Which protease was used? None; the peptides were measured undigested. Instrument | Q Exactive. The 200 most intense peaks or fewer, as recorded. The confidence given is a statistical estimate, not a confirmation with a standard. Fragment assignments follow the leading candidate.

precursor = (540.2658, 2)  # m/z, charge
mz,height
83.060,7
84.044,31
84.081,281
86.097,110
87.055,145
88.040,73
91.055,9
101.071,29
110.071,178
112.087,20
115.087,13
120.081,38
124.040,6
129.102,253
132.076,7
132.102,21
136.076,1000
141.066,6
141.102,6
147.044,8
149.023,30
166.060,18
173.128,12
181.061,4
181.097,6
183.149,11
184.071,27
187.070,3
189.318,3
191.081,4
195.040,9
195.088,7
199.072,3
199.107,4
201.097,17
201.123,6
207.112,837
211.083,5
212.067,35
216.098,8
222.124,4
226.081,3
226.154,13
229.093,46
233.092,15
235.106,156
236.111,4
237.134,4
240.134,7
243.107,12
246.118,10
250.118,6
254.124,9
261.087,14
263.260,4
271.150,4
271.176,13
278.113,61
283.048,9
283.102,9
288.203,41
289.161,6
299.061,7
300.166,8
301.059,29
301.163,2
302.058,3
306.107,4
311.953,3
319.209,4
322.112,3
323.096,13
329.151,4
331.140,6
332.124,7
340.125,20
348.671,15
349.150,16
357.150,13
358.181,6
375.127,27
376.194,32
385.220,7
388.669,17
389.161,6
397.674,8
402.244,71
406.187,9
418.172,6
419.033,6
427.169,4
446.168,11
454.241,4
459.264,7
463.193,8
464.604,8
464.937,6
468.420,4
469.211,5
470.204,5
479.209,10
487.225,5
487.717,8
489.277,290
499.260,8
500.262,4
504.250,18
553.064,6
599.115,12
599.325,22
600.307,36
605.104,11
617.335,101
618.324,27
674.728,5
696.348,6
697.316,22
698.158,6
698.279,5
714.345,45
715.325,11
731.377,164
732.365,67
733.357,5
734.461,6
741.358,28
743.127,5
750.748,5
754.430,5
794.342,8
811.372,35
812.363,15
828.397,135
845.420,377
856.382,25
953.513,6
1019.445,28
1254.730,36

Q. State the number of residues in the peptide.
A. 9 residues.

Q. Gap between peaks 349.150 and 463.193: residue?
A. Gap: 114.043 | Match: asparagine (N) | Residue mass: 114.043

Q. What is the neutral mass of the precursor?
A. Taking the proton mass 1.00728 off the m/z and then multiplying by 2 gives 1078.517 Da.

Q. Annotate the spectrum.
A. immonium Q-NH3 = 84.044, immonium L/I = 86.097, immonium N = 87.055, immonium Q = 101.071, immonium R-NH3 = 112.087, y1 = 132.102, immonium Y = 136.076, int. NN-CO = 201.097, a2 = 207.112, int. QS = 216.098, int. NN = 229.093, b2 = 235.106, b2+i = 236.111, int. NQ = 243.107, int. YN-CO = 250.118, int. NR = 271.150, y2-NH3 = 271.176, int. YN = 278.113, y2 = 288.203, y5-H2O^2 = 300.166, b3-H2O = 331.140, b3-NH3 = 332.124, b3 = 349.150, int. NNQ = 357.150, int. SNR = 358.181, y3-NH3 = 385.220, y3 = 402.244, b4-NH3 = 446.168, b4 = 463.193, y4 = 489.277, y5-H2O = 599.325, y5-NH3 = 600.307, y5 = 617.335, y6-NH3 = 714.345, y6 = 731.377, y7-NH3 = 828.397, y7 = 845.420

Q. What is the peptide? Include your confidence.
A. AYNNQSNRL
Estimated probability: 0.99

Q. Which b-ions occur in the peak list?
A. b2, b3 and b4.